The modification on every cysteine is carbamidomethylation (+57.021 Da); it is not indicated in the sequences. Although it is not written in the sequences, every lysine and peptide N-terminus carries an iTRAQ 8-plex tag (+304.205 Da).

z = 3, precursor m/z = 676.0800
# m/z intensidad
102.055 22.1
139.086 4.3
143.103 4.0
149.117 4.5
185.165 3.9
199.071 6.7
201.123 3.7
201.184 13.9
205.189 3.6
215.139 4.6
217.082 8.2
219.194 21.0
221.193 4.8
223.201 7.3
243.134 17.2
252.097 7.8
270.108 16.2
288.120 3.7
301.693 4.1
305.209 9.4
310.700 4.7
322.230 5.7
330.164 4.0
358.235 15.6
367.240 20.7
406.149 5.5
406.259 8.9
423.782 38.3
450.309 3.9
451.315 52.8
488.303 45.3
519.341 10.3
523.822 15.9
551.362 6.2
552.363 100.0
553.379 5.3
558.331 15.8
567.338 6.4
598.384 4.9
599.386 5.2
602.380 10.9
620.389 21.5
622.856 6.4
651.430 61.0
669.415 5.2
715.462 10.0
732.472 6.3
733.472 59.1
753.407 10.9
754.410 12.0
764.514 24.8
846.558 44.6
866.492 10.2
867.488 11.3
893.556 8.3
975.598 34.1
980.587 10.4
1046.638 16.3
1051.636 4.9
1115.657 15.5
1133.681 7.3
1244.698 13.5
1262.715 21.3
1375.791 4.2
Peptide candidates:
* TLTLLEASELVTK (confidence 0.99)
Modifications: only the fixed ones
Chemical formula: C77[13C]14H160N20[15N]2O28
Calculated mass: 2025.2183 Da
Error: -0.1 ppm
Cleavages seen: 12 of 12
From protein: Large ribosomal subunit protein bL12c (rpl12, A0T0C0)
Residues: 14-26
Neutral mass: 2025.218 Da
Stretches of unproven order: none
Explained peaks: 102.055 (imm(E)) | 199.071 (internal-SE-H2O) | 201.123 (internal-VT) | 215.139 (internal-LT) | 217.082 (internal-SE) | 243.134 (internal-LE) | 270.108 (internal-EAS-H2O) | 288.120 (internal-EAS) | 305.209 (whole tag) | 330.164 (internal-SEL) | 406.259 (b1) | 451.315 (y1) | 519.341 (b2) | 552.363 (y2) | 602.380 (b3-H2O) | 620.389 (b3) | 651.430 (y3) | 715.462 (b4-H2O) | 733.472 (b4) | 764.514 (y4) | 846.558 (b5) | 893.556 (y5) | 975.598 (b6) | 980.587 (y6) | 1046.638 (b7) | 1115.657 (b8-H2O) | 1244.698 (b9-H2O) | 1262.715 (b9) | 1375.791 (b10)

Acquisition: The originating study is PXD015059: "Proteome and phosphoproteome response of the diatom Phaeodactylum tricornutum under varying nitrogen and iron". The sample material stems from Phaeodactylum tricornutum. Conditions of this sample: material: cells. Proteolysis: trypsin. The experiment used LTQ Orbitrap Velos as its mass spectrometer.